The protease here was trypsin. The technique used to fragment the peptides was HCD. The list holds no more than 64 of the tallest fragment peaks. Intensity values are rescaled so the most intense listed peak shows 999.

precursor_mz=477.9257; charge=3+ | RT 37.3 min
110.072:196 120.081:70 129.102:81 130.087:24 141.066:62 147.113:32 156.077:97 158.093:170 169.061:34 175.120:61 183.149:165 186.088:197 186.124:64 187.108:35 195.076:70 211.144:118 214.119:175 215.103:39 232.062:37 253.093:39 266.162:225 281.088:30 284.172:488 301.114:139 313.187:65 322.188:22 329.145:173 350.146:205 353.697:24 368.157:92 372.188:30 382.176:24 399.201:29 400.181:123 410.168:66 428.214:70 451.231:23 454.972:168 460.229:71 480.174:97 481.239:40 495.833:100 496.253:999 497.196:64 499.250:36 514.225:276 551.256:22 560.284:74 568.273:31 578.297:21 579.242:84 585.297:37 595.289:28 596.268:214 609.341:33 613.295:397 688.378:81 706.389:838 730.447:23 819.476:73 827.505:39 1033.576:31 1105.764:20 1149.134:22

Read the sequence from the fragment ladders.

The precursor appears at m/z 477.9257 with charge 3+; its neutral mass is 1430.755 Da.

The y ladder begins at 19.018 (water plus a proton) and is read from the C-terminus:
y1 147.113: +128.095 = K
y2 284.172: +137.059 = H
y3 399.201: +115.029 = D
y4 496.253: +97.052 = P
y5 609.341: +113.088 = L/I
y6 706.389: +97.048 = P
y7 819.476: +113.087 = L/I
Between the last y ion and the whole peptide (MH+): 612.29 = a gap that this step does not resolve

Starting from a proton (1.007), the b series reads from the N-terminus:
b2 186.088: +185.081 = possibly A + N, or G + Q
b3 301.114: +115.026 = D
b4 400.181: +99.067 = V
b5 514.225: +114.044 = N
b6 613.295: +99.070 = V
b? 1033.576: +420.281 = a gap that this step does not resolve
The whole peptide (MH+ - H2O) lies 380.18 above the last b ion, matching a gap that this step does not resolve

These singly charged ions give only part of the sequence: (185.081 Da)DVNVLPLPDHK. L = Leu or Ile.

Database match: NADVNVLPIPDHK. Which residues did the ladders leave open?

NA accounts for the 185.081 gap (calc. 185.080).
Whole peptide: calculated 1430.752 Da, measured 1430.755.

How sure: 0.99
Peak identities: 110.072 [imm(H)], 129.102 [y1-H2O], 130.087 [y1-NH3], 147.113 [y1], 158.093 [a2], 169.061 [b2-NH3], 183.149 [int LP-CO], 186.088 [b2], 186.124 [int VN-CO], 187.108 [int DV-CO], 211.144 [int LP], 214.119 [int VN], 215.103 [int DV], 253.093 [int DH], 266.162 [y2-H2O], 284.172 [y2], 301.114 [b3], 313.187 [int VNV], 329.145 [int DVN], 350.146 [int PDH], 353.697 [y6++], 372.188 [a4], 382.176 [b4-H2O], 399.201 [y3], 400.181 [b4], 428.214 [int DVNV], 496.253 [y4], 497.196 [b5-NH3], 514.225 [b5], 560.284 [int PIPDH], 585.297 [a6], 595.289 [b6-H2O], 596.268 [b6-NH3], 609.341 [y5], 613.295 [b6], 688.378 [y6-H2O], 706.389 [y6], 819.476 [y7], 1033.576 [b10]